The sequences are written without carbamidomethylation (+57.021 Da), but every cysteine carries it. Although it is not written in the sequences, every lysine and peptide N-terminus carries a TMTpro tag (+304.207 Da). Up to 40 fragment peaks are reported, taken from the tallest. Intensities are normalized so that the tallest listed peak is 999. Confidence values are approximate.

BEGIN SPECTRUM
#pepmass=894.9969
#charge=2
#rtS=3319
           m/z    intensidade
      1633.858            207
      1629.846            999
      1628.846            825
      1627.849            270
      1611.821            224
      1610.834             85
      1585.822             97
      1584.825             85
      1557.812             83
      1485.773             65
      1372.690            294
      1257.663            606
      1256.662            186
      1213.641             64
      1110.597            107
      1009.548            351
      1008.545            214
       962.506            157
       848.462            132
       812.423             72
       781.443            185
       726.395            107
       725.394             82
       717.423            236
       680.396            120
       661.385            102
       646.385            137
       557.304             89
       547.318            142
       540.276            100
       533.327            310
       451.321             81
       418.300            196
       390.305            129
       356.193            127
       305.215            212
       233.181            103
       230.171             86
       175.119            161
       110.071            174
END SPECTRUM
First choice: IDFTPVSPAPSPTR (confidence 99%)
Mods: only the fixed ones
Chemical formula: C75[13C]7H130N18[15N]2O24
Calculated mass: 1787.9742 Da
Error: +2.8 ppm
Bonds covered: 8 of 13
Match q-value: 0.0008
From protein: PABIR family member 2 (PABIR2, Q7Z309)
Species: Homo sapiens
Annotated peaks:
  175.119 y1
  557.304 y5
  725.394 y7
  812.423 y8
  1008.545 y10
  1256.662 y12
  418.300 b1
  533.327 b2
  680.396 b3
  781.443 b4
  356.193 y3-NH3
  540.276 y5-NH3
  390.305 a1
  305.215 cleaved tag

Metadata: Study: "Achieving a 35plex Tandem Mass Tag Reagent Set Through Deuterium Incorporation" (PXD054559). Sample from Homo sapiens. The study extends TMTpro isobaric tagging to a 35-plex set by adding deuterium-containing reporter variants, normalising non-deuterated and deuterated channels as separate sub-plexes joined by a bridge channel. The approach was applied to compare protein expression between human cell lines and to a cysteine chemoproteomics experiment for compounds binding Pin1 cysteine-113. Cell lysis in 8 M urea/EPPS, reduction (TCEP), alkylation (iodoacetamide), chloroform-methanol precipitation, Lys-C/trypsin digestion, TMTpro/TMTproD labelling with bridge channel, pooling, Sep-Pak desalting; Orbitrap Exploris 480 / Eclipse LC-MS/MS. Sample conditions: material: cells. The digestion used trypsin. Fragmentation technique: HCD.